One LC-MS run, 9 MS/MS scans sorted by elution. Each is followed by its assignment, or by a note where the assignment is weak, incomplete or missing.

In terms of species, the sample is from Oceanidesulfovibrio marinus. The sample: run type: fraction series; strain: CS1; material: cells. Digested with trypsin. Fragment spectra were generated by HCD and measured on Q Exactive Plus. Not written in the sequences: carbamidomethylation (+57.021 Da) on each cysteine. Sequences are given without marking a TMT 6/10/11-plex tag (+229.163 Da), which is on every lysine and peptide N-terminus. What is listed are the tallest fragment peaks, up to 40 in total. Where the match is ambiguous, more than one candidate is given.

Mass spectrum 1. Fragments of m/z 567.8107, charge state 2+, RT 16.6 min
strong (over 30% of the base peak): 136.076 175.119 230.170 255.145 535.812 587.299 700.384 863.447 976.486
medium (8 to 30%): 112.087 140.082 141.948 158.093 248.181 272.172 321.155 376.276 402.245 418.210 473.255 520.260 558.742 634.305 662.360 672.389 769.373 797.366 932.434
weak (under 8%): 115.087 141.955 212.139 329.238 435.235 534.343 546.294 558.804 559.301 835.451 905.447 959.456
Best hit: GGENIYPR
Match confidence: very strong
Modified residues: only the fixed ones; Residues the ladder does not order: G1-E3
Fragment ions:
mz,ion
112.087,immonium R-NH3
136.076,immonium Y
158.093,y1-NH3
175.119,y1
230.170,whole tag
255.145,y2-NH3
272.172,y2
418.210,y3-NH3
435.235,y3
473.255,b3
558.804,p-H2O++
559.301,p-NH3++
587.299,b4
662.360,y5
672.389,a5
700.384,b5
835.451,a6
863.447,b6

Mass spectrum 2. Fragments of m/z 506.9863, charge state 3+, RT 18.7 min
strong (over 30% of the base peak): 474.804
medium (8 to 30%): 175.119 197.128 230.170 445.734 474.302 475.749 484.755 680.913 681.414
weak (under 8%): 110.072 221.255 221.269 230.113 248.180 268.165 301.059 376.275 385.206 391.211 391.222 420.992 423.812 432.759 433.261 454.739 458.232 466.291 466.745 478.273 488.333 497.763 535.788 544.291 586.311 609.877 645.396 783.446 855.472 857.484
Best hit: AAGDEIKK
Match confidence: strong
Modified residues: only the fixed ones; Taxon: Oceanidesulfovibrio marinus; Residues the ladder does not order: A2-D4, I6-K7
Fragment ions:
mz,ion
230.170,whole tag
376.275,y1
423.812,y3++
488.333,y4++
544.291,b4
609.877,y7++

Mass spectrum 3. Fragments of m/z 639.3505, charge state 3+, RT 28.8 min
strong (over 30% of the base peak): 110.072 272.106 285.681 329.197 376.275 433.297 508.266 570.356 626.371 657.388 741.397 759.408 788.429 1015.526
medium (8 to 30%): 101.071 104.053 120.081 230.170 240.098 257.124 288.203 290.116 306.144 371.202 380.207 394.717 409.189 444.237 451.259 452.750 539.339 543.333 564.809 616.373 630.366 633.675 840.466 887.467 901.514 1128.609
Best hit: LEASEQQLMSHGK
Match confidence: very strong
Modified residues: only the fixed ones; Residues the ladder does not order: L1-A3
Fragment ions:
mz,ion
101.071,immonium Q
104.053,immonium M
110.072,immonium H
230.170,whole tag
257.124,QQ internal
285.681,y3++
329.197,y4++
376.275,y1
394.717,y5++
433.297,y2
451.259,y6++
543.333,b3
570.356,y3
630.366,b4
633.675,p-NH3+++
657.388,y4
741.397,b5-H2O
759.408,b5
788.429,y5
887.467,b6
901.514,y6
1015.526,b7
1128.609,b8

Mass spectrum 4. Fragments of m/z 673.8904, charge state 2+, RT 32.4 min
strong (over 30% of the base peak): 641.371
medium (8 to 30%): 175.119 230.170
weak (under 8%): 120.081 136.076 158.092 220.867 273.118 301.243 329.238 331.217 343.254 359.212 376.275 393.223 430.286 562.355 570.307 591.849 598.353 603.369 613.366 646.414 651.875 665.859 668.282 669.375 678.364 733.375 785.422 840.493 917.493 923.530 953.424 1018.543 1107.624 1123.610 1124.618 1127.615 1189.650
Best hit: VTPEEWK
Match confidence: strong
Modified residues: only the fixed ones; Taxon: Oceanidesulfovibrio marinus; Residues the ladder does not order: P3-E5
Fragment ions:
mz,ion
230.170,whole tag
301.243,a1
329.238,b1
376.275,y1
430.286,b2
562.355,y2
785.422,b5
917.493,y5
1018.543,y6

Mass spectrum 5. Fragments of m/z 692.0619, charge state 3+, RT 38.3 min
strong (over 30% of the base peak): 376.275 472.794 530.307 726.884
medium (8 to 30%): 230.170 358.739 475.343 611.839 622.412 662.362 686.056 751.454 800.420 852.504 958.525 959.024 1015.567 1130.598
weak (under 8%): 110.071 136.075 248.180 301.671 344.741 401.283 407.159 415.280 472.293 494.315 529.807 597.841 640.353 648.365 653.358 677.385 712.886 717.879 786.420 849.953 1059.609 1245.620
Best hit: KEIDDYTEFVK
Match confidence: very strong
Modified residues: only the fixed ones; Taxon: Oceanidesulfovibrio marinus; Residues the ladder does not order: K1-E2
Fragment ions:
mz,ion
136.075,immonium Y
230.170,whole tag
358.739,b2++
376.275,y1
415.280,b3++
472.794,b4++
475.343,y2
530.307,b5++
611.839,b6++
622.412,y3
653.358,b7-H2O++
662.362,b7++
686.056,p-H2O+++
717.879,b8-H2O++
726.884,b8++
751.454,y4
800.420,b9++
849.953,b10++
852.504,y5
1015.567,y6
1059.609,b5
1130.598,y7
1245.620,y8

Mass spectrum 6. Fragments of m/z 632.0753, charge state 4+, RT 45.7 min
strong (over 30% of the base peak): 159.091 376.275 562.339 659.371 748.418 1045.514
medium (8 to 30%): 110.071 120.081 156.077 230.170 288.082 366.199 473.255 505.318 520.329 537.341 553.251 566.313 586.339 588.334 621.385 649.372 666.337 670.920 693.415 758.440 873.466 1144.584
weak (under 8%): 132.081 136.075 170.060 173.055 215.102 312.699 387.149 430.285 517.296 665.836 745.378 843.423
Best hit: QDIPCFGPDAYAAQLEGSK
Match confidence: strong
Modified residues: only the fixed ones; Taxon: Oceanidesulfovibrio marinus; Residues the ladder does not order: Q1-D2, P4-C5, F6-L15, G17-S18
Fragment ions:
mz,ion
120.081,immonium F
136.075,immonium Y
230.170,whole tag
376.275,y1
473.255,b2
520.329,y3
586.339,b3
649.372,y4
843.423,b5

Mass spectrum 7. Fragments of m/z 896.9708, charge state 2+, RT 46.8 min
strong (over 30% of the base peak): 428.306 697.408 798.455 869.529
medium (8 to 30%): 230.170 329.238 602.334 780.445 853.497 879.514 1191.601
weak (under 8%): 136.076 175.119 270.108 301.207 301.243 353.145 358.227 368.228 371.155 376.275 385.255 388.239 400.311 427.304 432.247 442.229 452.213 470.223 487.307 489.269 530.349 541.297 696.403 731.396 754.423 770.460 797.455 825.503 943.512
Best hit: SAVDPCFMGTIPLR
Match confidence: strong
Modified residues: only the fixed ones; Taxon: Oceanidesulfovibrio marinus; Residues the ladder does not order: S1-A2, P5-I11, P12-L13
Fragment ions:
mz,ion
175.119,y1
230.170,whole tag
368.228,y3-NH3
385.255,y3
388.239,b2
487.307,b3
602.334,b4
1191.601,y10

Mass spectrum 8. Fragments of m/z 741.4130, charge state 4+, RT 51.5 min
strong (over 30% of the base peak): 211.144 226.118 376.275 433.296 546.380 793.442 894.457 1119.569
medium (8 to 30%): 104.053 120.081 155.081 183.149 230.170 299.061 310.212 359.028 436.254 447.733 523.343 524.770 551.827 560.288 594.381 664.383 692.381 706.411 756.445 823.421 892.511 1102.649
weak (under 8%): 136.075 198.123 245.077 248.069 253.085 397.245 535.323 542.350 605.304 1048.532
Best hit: GGVVVDVDEVPGAEHLPAGELVAFK
Match confidence: weak
Fragment ions:
mz,ion
120.081,immonium F
230.170,whole tag
376.275,y1
523.343,y2
542.350,b4
594.381,y3
756.445,b6
Apparently also in the isolation window: LYADMAPGAPLVSCIGK (3+), giving y2 433.296, y3 546.380, b4 692.381, y4 706.411, y5 793.442, b5 823.421, y6 892.511, b6 894.457, b8 1048.532, y8 1102.649, b9 1119.569

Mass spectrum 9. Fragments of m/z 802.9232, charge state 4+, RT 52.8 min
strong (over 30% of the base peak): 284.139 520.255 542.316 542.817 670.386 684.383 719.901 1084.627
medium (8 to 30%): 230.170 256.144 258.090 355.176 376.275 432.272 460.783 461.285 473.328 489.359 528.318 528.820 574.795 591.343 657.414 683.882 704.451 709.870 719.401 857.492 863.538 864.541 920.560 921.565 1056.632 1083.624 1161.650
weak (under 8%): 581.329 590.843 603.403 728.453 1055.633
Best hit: NLSIAESM[Oxidation]GLDTVITPCPSCLTNLK
Match confidence: strong
Modified residues: oxidation on M8; Residues the ladder does not order: N1-I4, S7-T15, P16-C17, P18-L21
Fragment ions:
mz,ion
230.170,whole tag
376.275,y1
489.359,y2
581.329,y8++
603.403,y3
657.414,b4
704.451,y4
709.870,y10++
728.453,b5
857.492,b6
1161.650,y8